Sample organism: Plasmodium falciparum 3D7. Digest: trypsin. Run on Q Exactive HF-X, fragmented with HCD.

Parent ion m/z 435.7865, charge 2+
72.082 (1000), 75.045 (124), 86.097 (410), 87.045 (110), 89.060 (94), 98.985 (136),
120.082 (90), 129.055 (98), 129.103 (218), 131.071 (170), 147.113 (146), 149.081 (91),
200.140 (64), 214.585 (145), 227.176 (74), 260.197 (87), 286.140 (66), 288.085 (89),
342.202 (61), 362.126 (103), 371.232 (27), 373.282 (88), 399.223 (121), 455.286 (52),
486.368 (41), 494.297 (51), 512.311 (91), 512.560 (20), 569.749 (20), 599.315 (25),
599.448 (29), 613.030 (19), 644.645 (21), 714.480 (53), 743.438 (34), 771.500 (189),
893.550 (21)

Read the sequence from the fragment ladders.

Since the precursor at m/z 435.7865 has charge 2+, its neutral mass is 869.558 Da.

From a start of water plus a proton (19.018), the y ions read from the C-terminal end:
y1 147.113: +128.095 = K
y2 260.197: +113.084 = L/I
y3 373.282: +113.085 = L/I
y4 486.368: +113.086 = L/I
y5 599.448: +113.080 = L/I
y6 714.480: +115.032 = D
y7 771.500: +57.020 = G
The last y ion falls 99.07 short of MH+, which corresponds to V

The peptide matched here is VGDIILIK; its mass is calculated as 869.559 Da. The ladders do not distinguish L from I.

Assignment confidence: near certain, 99%
Annotated peaks:
m/z 72.08: immonium V
m/z 86.10: immonium L/I
m/z 129.10: a2
m/z 147.11: y1
m/z 227.18: int. II
m/z 260.20: y2
m/z 286.14: int. GDI
m/z 342.20: int. DII
m/z 373.28: y3
m/z 399.22: int. GDII
m/z 455.29: int. DIIL
m/z 486.37: y4
m/z 599.45: y5
m/z 714.48: y6
m/z 771.50: y7